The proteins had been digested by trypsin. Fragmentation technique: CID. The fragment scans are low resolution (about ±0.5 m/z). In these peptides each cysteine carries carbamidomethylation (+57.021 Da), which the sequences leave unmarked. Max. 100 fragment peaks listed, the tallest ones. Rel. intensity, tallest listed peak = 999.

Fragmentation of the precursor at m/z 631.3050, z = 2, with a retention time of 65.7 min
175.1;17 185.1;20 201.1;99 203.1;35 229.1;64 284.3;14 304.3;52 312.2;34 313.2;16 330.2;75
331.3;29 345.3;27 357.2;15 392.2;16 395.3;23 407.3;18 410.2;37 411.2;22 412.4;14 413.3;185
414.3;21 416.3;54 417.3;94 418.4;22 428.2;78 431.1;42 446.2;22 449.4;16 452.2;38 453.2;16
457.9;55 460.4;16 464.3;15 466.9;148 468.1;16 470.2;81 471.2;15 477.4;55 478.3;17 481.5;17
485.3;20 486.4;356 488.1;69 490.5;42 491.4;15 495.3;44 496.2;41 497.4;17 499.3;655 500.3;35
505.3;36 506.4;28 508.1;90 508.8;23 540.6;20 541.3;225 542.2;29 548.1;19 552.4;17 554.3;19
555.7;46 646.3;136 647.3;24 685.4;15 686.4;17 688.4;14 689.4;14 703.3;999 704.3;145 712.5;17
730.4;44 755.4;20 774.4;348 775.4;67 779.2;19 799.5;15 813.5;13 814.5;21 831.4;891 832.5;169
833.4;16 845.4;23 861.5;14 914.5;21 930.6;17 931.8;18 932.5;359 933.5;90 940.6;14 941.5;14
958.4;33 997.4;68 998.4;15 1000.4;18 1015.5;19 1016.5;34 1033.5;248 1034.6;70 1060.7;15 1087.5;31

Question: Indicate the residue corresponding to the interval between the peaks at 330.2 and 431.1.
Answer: The difference is 100.9, which corresponds to threonine (T), residue mass 101.0.

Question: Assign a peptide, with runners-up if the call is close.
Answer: DITTGAGNDIER 99%

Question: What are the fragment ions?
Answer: 201.1 (a2+); 229.1 (b2+); 304.3 (y2+); 312.2 (b3-H2O+); 330.2 (b3+); 413.3 (b4-H2O+); 414.3 (b4-H2O+ iso1); 416.3 (y8++); 417.3 (y3+); 418.4 (y3+ iso1); 431.1 (b4+); 466.9 (y9++); 470.2 (b5-H2O+); 471.2 (b5-H2O+ iso1); 488.1 (b5+); 541.3 (b6-H2O+); 542.2 (b6-H2O+ iso1); 646.3 (y5+); 647.3 (y5+ iso1); 703.3 (y6+); 704.3 (y6+ iso1); 730.4 (b8+); 774.4 (y7+); 775.4 (y7+ iso1); 831.4 (y8+); 832.5 (y8+ iso1); 845.4 (b9+); 914.5 (y9-H2O+); 932.5 (y9+); 933.5 (y9+ iso1); 958.4 (b10+); 1016.5 (y10-NH3+); 1033.5 (y10+); 1034.6 (y10+ iso1); 1087.5 (b11+)

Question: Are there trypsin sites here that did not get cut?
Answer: Missed sites: 0.